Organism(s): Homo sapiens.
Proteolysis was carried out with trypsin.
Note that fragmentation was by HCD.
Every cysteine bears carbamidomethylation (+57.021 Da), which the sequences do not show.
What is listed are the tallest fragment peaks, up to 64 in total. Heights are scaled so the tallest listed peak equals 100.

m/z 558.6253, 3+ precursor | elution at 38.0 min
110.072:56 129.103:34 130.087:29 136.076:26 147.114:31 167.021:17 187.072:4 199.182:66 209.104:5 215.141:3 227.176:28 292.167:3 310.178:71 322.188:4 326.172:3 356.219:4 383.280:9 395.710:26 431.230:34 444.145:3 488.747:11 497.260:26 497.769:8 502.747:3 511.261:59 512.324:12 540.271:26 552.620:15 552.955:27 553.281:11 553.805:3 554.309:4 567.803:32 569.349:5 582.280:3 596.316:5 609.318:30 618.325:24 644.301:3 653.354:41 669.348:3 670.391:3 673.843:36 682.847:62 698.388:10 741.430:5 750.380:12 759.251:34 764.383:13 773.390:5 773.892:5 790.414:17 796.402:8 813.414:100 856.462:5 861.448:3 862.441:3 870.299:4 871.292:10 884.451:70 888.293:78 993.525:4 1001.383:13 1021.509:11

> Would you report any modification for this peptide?
Affirmative: deamidation on Q12.

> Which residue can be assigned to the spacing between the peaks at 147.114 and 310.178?
The residue matching the gap of 163.064 is tyrosine (Y), residue mass 163.063.

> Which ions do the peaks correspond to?
Imm-H	110.072
y1-H2O	129.103
y1-NH3	130.087
Imm-Y	136.076
y1	147.114
internal EG	187.072
internal LL-CO	199.182
internal AH	209.104
internal LT	215.141
internal LL	227.176
y2-H2O	292.167
y2	310.178
internal AHL	322.188
internal LLE	356.219
b3	383.280
y6²⁺	395.710
y7²⁺	431.230
y8²⁺	488.747
b9-NH3²⁺	502.747
b9²⁺	511.261
b4	512.324
y4	540.271
p-H2O³⁺	552.620
p-NH3³⁺	552.955
b10²⁺	567.803
b5	569.349
b11-H2O²⁺	609.318
b11²⁺	618.325
y5	653.354
a6	670.391
b12-H2O²⁺	673.843
b12²⁺	682.847
b6	698.388
y13-H2O²⁺	750.380
b13²⁺	764.383
y6-NH3	773.390
y6	790.414
b7	813.414
a8	856.462
y7	861.448
b8	884.451
b9	1021.509

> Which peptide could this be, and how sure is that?
1. RLLEGEDAHLTQ[Deamidated]YK (99%)

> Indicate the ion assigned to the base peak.
At m/z 813.414 the ion is b7, which denotes the first 7 residues (RLLEGED), charge 1+.